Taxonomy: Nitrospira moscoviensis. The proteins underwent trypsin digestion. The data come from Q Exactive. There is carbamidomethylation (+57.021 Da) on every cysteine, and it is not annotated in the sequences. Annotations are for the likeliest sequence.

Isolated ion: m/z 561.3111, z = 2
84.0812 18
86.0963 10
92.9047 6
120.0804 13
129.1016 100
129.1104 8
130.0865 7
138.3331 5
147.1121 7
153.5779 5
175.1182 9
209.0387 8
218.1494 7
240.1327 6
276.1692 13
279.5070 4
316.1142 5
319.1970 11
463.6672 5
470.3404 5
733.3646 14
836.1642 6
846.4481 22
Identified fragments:
147.1121: y1 +K
218.1494: y2 +A
319.1970: y3 +T
733.3646: y7
846.4481: y8 +L
276.1692: b2 +FK
129.1016: y1-H2O
130.0865: y1-NH3
316.1142: internal-GEE
84.0812: imm. K-NH3
86.0963: imm. L/I
120.0804: imm. F
Possible sequences:
  FKLGEEVTAK (prob. 99%)
Formula: C51H84N12O16 | Monoisotopic mass: 1120.6128 Da | Error: -4.6 ppm | Matched intensity: 77% | Cleavages seen: 5 of 9 | Protein match: Small ribosomal subunit protein bS1 (rpsA, A0A0K2G782) | Organism: Nitrospira moscoviensis | Precursor neutral mass: 1120.608 Da | Order taken from the database: F1-K2, G4-V7